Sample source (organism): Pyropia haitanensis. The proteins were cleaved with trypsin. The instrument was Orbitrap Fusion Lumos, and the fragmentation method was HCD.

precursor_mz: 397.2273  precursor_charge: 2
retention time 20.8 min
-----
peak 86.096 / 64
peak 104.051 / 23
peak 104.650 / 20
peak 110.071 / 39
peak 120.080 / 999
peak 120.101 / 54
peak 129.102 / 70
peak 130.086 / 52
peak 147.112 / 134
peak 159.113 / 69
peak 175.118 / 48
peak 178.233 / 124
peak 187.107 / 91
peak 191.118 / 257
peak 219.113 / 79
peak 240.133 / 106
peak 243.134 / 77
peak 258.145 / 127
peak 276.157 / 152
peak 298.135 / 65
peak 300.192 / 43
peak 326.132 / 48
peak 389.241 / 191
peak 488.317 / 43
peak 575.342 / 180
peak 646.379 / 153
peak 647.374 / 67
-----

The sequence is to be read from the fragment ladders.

The precursor's neutral mass is 792.440 Da, given m/z 397.2273 and charge 2+.

With water plus a proton (19.018) as the starting point, the y ladder from the C-terminus reads:
y1 147.112: +128.094 = K
y2 276.157: +129.045 = E
y3 389.241: +113.084 = L/I
y4 488.317: +99.076 = V
y5 575.342: +87.025 = S
y6 646.379: +71.037 = A
Difference between MH+ and the last y ion: 147.07 = F

FASVLEK matches; calculated mass 792.438 Da. The masses do not tell L from I, so that choice is not read from the ladders.

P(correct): 99%
Labelled peaks:
mz,ion
120.080,imm F
191.118,a2
389.241,y3
575.342,y5
646.379,y6
276.157,y2
147.112,y1
258.145,y2-H2O
187.107,internal SV
219.113,b2
243.134,internal LE
129.102,y1-H2O
159.113,internal SV-CO
86.096,imm L/I
130.086,y1-NH3
300.192,internal SVL
488.317,y4